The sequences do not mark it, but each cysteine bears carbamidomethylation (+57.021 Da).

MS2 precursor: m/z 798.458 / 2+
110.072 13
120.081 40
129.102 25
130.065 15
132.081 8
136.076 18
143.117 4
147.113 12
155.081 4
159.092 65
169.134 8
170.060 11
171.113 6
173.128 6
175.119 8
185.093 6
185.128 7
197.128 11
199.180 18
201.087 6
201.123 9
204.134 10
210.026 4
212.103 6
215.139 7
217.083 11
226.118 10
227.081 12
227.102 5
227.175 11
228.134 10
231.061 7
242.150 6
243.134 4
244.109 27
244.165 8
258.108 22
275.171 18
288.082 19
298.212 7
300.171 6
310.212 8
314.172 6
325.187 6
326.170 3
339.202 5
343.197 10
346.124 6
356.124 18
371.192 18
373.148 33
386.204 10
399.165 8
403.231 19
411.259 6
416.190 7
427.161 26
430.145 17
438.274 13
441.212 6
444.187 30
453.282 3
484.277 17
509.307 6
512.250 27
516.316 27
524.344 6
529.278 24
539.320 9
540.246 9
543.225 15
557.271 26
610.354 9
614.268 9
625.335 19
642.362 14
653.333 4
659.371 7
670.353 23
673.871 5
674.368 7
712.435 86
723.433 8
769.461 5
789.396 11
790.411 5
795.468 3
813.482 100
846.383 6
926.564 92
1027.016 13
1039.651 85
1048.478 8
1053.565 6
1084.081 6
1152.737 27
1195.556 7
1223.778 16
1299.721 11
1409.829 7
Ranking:
1. WGEALLITPVLQAGK	near certain, 99%
Mods: none; Calculated monoisotopic mass: 1594.9083 Da; Explained intensity: 62%; From protein: Lysosomal alpha-glucosidase (GAA, P10253); Location: 746-760; Taxon: Homo sapiens; Observed mass: 1594.901 Da
Labelled peaks:
ion	m/z
y8	813.482
y9	926.564
y7	712.435
y10	1039.651
Imm-W	159.092
b3	373.148
b4	444.187
y5	516.316
y11	1152.737
b2	244.109
b5	557.271
y1-18	129.102
a5	529.278
b6	670.353
internal GEA	258.108
y4	403.231
internal LL-28	199.180
internal GEAL	371.192
y3	275.171
y12	1223.778
a6	642.362
internal PVLQ	438.274
y1	147.113
internal PV	197.128
internal LL	227.175
y2	204.134
y4-17	386.204
internal PVL	310.212
internal PV-28	169.134
internal ALL	298.212
internal AL	185.128
y14	1409.829
internal IT	215.139
a4	416.190
internal LQ	242.150
internal PVLQA	509.307
internal EA	201.087
internal EAL	314.172
internal ITPV	411.259
y8-18	795.468

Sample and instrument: Species sampled: Homo sapiens. Sample conditions: material: lung tissue; clinical group: lung adenocarcinoma tumor; method: nanoLC-MS/MS, Q Exactive Plus, data-dependent, label-free. MS/MS fragmentation: HCD.